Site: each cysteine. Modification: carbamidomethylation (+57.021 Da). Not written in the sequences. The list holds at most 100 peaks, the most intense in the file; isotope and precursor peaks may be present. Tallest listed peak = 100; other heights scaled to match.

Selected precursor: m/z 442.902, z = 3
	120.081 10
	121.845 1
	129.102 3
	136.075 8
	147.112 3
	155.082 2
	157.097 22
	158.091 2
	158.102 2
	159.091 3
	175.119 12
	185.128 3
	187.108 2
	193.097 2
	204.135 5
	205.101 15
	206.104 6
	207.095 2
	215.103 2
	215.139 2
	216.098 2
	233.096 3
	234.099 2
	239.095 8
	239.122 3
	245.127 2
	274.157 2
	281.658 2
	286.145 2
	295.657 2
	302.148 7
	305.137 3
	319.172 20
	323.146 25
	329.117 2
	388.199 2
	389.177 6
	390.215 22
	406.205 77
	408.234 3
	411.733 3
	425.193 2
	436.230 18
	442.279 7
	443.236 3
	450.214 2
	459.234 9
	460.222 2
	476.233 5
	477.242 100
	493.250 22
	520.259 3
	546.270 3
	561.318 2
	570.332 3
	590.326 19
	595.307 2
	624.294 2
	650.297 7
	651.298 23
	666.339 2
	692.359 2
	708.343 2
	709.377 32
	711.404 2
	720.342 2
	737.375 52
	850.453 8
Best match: ANHIGPFLASGSR [very strong, 99%]
Formula: C58H91N19O17
Explained intensity: 69%
Bond coverage: 9 of 12
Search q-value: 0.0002
Neutral mass: 1325.684 Da
Fragment annotation: 120.081 -> imm(F), 155.082 -> GP internal, 158.091 -> a2, 175.119 -> y1, 185.128 -> LA internal, 216.098 -> ASG internal, 239.122 -> y5^2+, 245.127 -> y2-NH3, 295.657 -> b6^2+, 302.148 -> y3-NH3, 305.137 -> b3-H2O, 319.172 -> y3, 323.146 -> b3, 389.177 -> y4-NH3, 406.205 -> y4, 408.234 -> a4, 436.230 -> b4, 459.234 -> y5-H2O, 477.242 -> y5, 493.250 -> b5, 590.326 -> y6, 709.377 -> a7, 720.342 -> b7-NH3, 737.375 -> b7, 850.453 -> b8

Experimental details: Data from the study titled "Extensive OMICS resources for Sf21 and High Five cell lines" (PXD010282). The study's record names Spodoptera frugiperda and Trichoplusia ni. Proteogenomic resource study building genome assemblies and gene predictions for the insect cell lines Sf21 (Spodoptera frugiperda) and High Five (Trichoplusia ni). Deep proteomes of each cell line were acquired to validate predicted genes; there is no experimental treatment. Experimental condition: strain: High Five; material: cells; extract: tryptic peptides, high pH reversed-phase prefractionated; method: MaxQuant Andromeda peak list, HCD FTMS. Protein cleavage by trypsin. The software merged each recognised isotope cluster into one peak at charge 1.